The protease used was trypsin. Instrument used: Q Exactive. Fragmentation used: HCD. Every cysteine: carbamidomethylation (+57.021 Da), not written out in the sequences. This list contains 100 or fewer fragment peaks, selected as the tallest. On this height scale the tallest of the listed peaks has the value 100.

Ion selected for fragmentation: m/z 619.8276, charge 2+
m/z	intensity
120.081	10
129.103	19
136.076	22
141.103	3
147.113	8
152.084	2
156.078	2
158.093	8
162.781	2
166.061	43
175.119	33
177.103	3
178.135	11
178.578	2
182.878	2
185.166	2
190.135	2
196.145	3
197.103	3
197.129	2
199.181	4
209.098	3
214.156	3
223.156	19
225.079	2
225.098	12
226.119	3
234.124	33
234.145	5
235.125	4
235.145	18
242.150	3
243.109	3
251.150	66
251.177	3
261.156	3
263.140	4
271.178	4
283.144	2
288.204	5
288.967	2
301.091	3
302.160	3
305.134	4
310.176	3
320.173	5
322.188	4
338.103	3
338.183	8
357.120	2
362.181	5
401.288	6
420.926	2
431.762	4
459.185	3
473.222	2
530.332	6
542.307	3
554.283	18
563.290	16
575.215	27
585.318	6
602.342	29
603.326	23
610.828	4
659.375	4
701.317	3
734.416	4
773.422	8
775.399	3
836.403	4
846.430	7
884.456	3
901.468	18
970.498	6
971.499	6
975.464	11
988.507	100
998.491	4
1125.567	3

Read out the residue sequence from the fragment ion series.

The 2+ precursor at m/z 619.8276 corresponds to a neutral mass of 1237.641 Da.

From the C-terminus, the y series, with water plus one proton (19.018) as its origin:
y1 175.119: +156.101 = R
y2 288.204: +113.085 = L/I
y3 401.288: +113.084 = L/I
y4 530.332: +129.044 = E
y5 659.375: +129.043 = E
y6 773.422: +114.047 = N
y7 901.468: +128.046 = Q
y8 988.507: +87.039 = S
y9 1125.567: +137.060 = H
What remains between the final y ion and the whole peptide (MH+)? 113.08 = L/I

The b-ion series, read from the N-terminus, with a start of 1.007 (one proton):
b2 251.150: +250.143 = a gap, perhaps H + L/I
b3 338.183: +87.033 = S

So the match is IHSQNEEIIR, and its mass works out to 1237.641 Da. The mass differences alone cannot distinguish L from I.

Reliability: 99%
Peak identities: 175.119 [y1]; 288.204 [y2]; 401.288 [y3]; 530.332 [y4]; 659.375 [y5]; 773.422 [y6]; 901.468 [y7]; 988.507 [y8]; 1125.567 [y9]; 563.290 [y9(2+)]; 251.150 [b2]; 338.183 [b3]; 158.093 [y1-NH3]; 271.178 [y2-NH3]; 884.456 [y7-NH3]; 970.498 [y8-H2O]; 554.283 [y9-H2O(2+)]; 320.173 [b3-H2O]; 223.156 [a2]; 610.828 [p-H2O(2+)]; 197.103 [internal-HS-CO]; 225.098 [internal-HS]; 243.109 [internal-QN]; 459.185 [internal-SQNE]; 971.499 [y8-H2O 13C]